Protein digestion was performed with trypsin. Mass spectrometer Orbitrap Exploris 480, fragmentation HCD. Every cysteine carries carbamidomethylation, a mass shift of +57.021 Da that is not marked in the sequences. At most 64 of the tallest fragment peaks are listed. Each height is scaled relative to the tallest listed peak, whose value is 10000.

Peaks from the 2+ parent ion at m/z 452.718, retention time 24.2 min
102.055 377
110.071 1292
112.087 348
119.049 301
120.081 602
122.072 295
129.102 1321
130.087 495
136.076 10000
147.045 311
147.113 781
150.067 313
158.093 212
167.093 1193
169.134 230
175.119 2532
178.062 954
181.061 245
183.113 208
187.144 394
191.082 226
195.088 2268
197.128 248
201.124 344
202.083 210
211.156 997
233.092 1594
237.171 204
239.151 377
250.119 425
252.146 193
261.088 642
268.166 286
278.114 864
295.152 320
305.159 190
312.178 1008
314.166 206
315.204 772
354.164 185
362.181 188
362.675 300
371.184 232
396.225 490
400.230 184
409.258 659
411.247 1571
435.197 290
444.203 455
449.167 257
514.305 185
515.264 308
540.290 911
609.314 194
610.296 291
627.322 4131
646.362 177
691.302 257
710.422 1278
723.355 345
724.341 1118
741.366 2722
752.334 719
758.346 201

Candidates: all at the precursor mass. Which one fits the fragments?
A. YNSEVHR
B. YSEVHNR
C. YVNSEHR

Answer: A (YNSEVHR).

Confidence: 99%
What each peak is:
* 102.055 = immonium E
* 110.071 = immonium H
* 112.087 = immonium R-NH3
* 136.076 = immonium Y
* 158.093 = y1-NH3+
* 175.119 = y1+
* 202.083 = internal-NS
* 250.119 = a2+
* 261.088 = b2-NH3+
* 278.114 = b2+
* 295.152 = y2-NH3+
* 305.159 = y5-H2O++
* 312.178 = y2+
* 314.166 = y5++
* 362.181 = y6-H2O++
* 362.675 = y6-NH3++
* 371.184 = y6++
* 411.247 = y3+
* 444.203 = precursor-NH3++
* 540.290 = y4+
* 609.314 = y5-H2O+
* 610.296 = y5-NH3+
* 627.322 = y5+
* 723.355 = y6-H2O+
* 724.341 = y6-NH3+
* 741.366 = y6+